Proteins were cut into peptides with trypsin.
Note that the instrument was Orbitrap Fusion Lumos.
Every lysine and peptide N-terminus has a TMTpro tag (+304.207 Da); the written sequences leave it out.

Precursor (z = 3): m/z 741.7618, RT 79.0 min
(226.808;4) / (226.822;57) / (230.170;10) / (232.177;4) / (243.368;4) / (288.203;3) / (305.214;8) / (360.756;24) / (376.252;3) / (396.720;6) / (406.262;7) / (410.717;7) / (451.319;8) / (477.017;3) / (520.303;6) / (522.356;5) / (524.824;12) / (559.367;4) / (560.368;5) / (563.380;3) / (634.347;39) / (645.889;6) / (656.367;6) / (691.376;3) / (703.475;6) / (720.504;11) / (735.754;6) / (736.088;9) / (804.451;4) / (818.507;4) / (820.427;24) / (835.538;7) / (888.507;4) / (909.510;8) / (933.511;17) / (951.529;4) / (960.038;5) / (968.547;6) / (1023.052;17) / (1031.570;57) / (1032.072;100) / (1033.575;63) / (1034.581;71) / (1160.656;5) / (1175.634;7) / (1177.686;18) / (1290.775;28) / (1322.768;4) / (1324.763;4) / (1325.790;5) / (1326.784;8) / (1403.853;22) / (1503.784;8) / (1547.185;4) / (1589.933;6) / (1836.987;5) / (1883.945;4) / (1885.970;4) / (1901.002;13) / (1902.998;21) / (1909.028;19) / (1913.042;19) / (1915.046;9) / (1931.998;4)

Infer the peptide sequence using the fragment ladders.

A neutral mass of 2222.264 Da follows from the precursor at m/z 741.7618 with charge 3+.

Start at 19.018 (water plus a proton) and follow the y series from the C-terminus:
y2 288.203: +269.185 = a gap that fits L/I + R (order open)
y3 720.504: +432.301 = K(+304.21)
y4 835.538: +115.034 = D
y(n) 1177.686: +342.148 = an open gap
y(n) 1290.775: +113.089 = L/I
y(n) 1403.853: +113.078 = L/I
y(n) 1589.933: +186.080 = W
Delta (MH+ - last y): 633.34 = an open gap

Start at 1.007 (a proton) and follow the b series from the N-terminus:
b1 406.262: +405.255 = T with the terminal +304.21
b2 520.303: +114.041 = N
b3 634.347: +114.044 = N
b4 820.427: +186.080 = W
b5 933.511: +113.084 = L/I
b7 1175.634: +242.123 = a gap that fits E + L/I (order open)
b(n) 1503.784: +328.150 = an open gap
From the end of the b ladder to the whole peptide (MH+, less water): 701.48 = an open gap

Across the two ladders, b 1175.634 to the complement of y 1177.686: 129.04 = E
Across the two ladders, b 1175.634 to the complement of y 835.538: 213.11 = a gap that fits G + R, or N + V (order open)

Result: TNNWLLE[213.11]DK[269.185], incomplete where a mass is shown. I and L are not distinguished.

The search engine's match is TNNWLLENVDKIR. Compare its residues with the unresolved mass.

- NV: calculated 213.111, observed 213.11
- IR: calculated 269.185, observed 269.185
Calculated mass 2222.267 Da; observed 2222.264 Da.

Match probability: 99%
Explained peaks: {"288.203": "y2", "720.504": "y3", "360.756": "y3(2+)", "835.538": "y4", "524.824": "y6(2+)", "1177.686": "y7", "1290.775": "y8", "645.889": "y8(2+)", "1403.853": "y9", "1589.933": "y10", "909.510": "y12(2+)", "406.262": "b1", "520.303": "b2", "634.347": "b3", "820.427": "b4", "933.511": "b5", "1175.634": "b7", "1503.784": "b10", "968.547": "b11(2+)", "703.475": "y3-NH3", "818.507": "y4-NH3", "1160.656": "y7-NH3", "960.038": "b11-NH3(2+)", "735.754": "prec-H2O(3+)", "736.088": "prec-NH3(3+)", "305.214": "whole tag"}